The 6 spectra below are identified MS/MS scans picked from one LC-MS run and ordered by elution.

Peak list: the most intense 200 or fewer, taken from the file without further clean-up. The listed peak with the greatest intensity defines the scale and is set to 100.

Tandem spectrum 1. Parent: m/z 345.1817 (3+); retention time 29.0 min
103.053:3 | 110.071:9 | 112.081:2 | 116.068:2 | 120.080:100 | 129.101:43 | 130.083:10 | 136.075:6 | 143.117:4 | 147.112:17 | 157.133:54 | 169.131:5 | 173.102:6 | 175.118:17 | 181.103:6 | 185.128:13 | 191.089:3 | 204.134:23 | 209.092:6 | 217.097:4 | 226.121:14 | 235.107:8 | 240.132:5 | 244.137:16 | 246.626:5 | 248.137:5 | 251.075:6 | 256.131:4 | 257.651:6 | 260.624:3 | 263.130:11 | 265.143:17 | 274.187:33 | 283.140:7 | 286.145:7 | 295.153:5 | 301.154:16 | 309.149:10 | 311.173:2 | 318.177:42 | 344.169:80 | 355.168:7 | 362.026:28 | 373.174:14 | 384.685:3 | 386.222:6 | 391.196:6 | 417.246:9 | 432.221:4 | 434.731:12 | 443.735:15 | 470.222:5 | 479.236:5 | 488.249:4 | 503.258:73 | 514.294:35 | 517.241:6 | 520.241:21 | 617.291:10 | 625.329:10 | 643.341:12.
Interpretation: FDKEPVNGK (prob. 0.99)
Explained intensity: 46%; Stretches of unproven order: none
Interpreted peaks:
ion	m/z
imm. F	120.080
y1-H2O+	129.101
y1+	147.112
y2+	204.134
a2+	235.107
y5++	257.651
b4++	260.624
y3-NH3+	301.154
b5++	309.149
PVN internal	311.173
y3+	318.177
DKE internal	373.174
y7++	386.222
b3+	391.196
y4+	417.246
y8-H2O++	434.731
y8++	443.735
DKEP internal	470.222
y5+	514.294
b4+	520.241
b5+	617.291
y6-H2O+	625.329
y6+	643.341

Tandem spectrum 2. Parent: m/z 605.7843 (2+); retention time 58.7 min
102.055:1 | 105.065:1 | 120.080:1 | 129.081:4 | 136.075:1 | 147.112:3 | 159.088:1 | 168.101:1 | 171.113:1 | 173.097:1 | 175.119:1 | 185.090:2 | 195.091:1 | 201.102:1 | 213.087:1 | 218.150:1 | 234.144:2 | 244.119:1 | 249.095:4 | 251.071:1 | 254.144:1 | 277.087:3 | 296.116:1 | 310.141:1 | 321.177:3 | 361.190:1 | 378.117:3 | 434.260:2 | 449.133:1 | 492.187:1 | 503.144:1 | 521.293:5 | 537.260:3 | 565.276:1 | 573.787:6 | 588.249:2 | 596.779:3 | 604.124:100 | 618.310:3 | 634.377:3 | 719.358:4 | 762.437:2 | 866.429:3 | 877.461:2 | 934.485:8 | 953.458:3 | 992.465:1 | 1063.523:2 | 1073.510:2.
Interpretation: M(ox)EGDQLSLSSK (prob. 0.99)
Explained intensity: 23%; Stretches of unproven order: none
Interpreted peaks:
ion	m/z
imm. E	102.055
y1+	147.112
b2-CH4SO+	213.087
y2+	234.144
b2+	277.087
y3+	321.177
y4+	434.260
b4+	449.133
y5+	521.293
precursor-CH4SO++	573.787
precursor-H2O++	596.779
y6+	634.377
y7+	762.437
y8+	877.461
y9+	934.485
y10+	1063.523

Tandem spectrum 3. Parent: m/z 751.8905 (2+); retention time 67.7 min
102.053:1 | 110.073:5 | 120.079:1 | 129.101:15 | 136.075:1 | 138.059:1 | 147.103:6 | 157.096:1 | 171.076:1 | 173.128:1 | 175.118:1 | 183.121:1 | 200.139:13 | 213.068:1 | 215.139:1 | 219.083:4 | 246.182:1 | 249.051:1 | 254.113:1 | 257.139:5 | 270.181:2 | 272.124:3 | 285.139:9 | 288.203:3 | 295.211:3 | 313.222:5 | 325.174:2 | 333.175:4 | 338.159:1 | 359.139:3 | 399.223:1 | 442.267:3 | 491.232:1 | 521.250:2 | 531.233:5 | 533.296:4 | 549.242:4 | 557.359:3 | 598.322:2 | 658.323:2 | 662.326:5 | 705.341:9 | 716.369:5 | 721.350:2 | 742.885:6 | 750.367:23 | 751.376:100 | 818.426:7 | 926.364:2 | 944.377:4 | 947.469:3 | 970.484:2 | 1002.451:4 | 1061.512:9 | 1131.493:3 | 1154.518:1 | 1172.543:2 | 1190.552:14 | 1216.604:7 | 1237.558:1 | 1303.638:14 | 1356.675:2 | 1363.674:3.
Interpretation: AKIENELGDSLGEK (prob. 0.99)
Explained intensity: 34%; Stretches of unproven order: G8-D9, S10-L11, G12-E13
Interpreted peaks:
ion	m/z
imm. E	102.053
y1-H2O+	129.101
b2+	200.139
b3-H2O+	295.211
b3+	313.222
y3+	333.175
b4+	442.267
y5+	533.296
y7+	705.341
y13++	716.369
precursor-H2O++	742.885
y8+	818.426
y9+	947.469
b9+	970.484
y10+	1061.512
y11-H2O+	1172.543
y11+	1190.552
y12+	1303.638
b13+	1356.675

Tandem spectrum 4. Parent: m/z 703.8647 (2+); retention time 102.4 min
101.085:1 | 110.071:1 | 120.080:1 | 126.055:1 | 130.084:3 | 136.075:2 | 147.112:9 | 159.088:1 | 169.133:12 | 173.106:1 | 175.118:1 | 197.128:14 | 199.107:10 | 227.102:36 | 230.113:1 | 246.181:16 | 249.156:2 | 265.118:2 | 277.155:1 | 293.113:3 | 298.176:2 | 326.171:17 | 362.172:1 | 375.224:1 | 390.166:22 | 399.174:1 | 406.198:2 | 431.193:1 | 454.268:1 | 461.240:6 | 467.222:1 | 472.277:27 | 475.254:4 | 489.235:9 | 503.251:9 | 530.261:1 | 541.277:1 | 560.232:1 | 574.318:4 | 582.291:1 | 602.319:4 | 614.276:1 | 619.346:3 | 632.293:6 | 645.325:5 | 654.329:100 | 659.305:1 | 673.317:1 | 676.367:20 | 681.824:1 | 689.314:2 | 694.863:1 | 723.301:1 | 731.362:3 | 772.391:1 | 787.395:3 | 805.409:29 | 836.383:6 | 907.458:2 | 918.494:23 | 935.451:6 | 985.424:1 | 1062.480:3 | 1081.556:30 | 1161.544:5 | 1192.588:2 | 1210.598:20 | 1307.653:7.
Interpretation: VPEYIEGFPEVK (prob. 0.99)
Explained intensity: 93%; Stretches of unproven order: none
Interpreted peaks:
ion	m/z
imm. F	120.080
y1-NH3+	130.084
imm. Y	136.075
y1+	147.112
a2+	169.133
b2+	197.128
PE-CO internal	199.107
PE internal	227.102
y2+	246.181
EY-CO internal	265.118
YI internal	277.155
EY internal	293.113
a3+	298.176
b3+	326.171
y3+	375.224
PEY internal	390.166
EYI internal	406.198
EGFP internal	431.193
y4-H2O+	454.268
a4+	461.240
y4+	472.277
b4+	489.235
PEYI internal	503.251
y9++	541.277
b5+	602.319
y5+	619.346
PEYIE internal	632.293
y11-H2O++	645.325
y11++	654.329
y6+	676.367
PEYIEG internal	689.314
precursor-H2O++	694.863
b6+	731.362
y7-H2O+	787.395
y7+	805.409
a8+	907.458
y8+	918.494
b8+	935.451
y9+	1081.556
b10+	1161.544
y10-H2O+	1192.588
y10+	1210.598
y11+	1307.653

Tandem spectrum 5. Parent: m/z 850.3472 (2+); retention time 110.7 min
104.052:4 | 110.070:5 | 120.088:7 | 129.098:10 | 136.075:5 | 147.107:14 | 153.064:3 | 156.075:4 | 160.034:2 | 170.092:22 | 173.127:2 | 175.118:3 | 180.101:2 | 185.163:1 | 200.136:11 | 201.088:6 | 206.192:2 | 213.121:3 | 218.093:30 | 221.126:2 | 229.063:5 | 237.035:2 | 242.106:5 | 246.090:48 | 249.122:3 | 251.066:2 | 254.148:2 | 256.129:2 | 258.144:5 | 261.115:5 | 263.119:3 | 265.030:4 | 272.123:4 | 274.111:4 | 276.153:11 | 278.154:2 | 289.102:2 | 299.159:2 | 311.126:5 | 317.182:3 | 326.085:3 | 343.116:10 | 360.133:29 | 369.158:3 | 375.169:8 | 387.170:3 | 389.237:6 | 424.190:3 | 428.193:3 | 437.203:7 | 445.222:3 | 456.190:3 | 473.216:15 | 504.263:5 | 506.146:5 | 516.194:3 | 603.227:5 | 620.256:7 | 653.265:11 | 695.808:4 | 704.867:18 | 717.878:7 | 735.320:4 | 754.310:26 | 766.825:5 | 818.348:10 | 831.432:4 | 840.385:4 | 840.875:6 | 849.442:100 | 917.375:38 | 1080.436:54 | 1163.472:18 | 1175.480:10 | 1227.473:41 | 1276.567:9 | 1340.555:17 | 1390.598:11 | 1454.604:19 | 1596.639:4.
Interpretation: NMNLM(ox)YYTC(mmts)DIEK (prob. 0.99)
Explained intensity: 56%; Stretches of unproven order: N1-M2, E12-K13
Interpreted peaks:
ion	m/z
imm. M	104.052
imm. Y	136.075
a2+	218.093
b2-NH3+	229.063
C(mmts)D-CO internal	237.035
b2+	246.090
y2-H2O+	258.144
C(mmts)D internal	265.030
y2+	276.153
b3+	360.133
NLM(ox) internal	375.169
y3+	389.237
LM(ox)Y internal	424.190
a4+	445.222
b4-NH3+	456.190
b4+	473.216
y4+	504.263
b5-NH3+	603.227
b5+	620.256
y5+	653.265
y6+	754.310
precursor-CH4SO++	818.348
y7+	917.375
y8+	1080.436
y9-CH4SO+	1163.472
y9+	1227.473
y10+	1340.555
y11-CH4SO+	1390.598
y11+	1454.604

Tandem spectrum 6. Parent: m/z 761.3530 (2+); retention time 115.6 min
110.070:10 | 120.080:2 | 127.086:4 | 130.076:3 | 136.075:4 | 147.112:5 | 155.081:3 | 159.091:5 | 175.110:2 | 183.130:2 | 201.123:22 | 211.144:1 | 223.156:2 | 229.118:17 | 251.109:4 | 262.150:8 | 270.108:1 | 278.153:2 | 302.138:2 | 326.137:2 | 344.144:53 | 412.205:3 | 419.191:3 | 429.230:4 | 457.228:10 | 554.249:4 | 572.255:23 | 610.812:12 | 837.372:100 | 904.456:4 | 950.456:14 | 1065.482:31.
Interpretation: DLDIDIPESFDSR (prob. 0.90)
Explained intensity: 81%; Stretches of unproven order: D1-L2, P7-D11, S12-R13
Interpreted peaks:
ion	m/z
imm. F	120.080
a2+	201.123
IP internal	211.144
b2+	229.118
y2+	262.150
b3-H2O+	326.137
b3+	344.144
y7++	419.191
a4+	429.230
b4+	457.228
b5-H2O+	554.249
b5+	572.255
y7+	837.372
y8+	950.456
y9+	1065.482

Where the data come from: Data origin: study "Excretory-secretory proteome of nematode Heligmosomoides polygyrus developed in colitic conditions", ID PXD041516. Source species: Heligmosomoides polygyrus bakeri. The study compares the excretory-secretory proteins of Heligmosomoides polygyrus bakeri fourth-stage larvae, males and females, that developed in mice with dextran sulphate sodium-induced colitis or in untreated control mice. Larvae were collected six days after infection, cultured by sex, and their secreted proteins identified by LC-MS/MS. L4 larvae collected 6 days post infection, cultured in vitro by sex; excretory-secretory proteins trypsin digested; LC-MS/MS on LTQ Orbitrap Elite (HCD); Mascot search against NCBInr Nematoda. Proteins were digested with trypsin. Mass spectrometer used: LTQ Orbitrap Elite.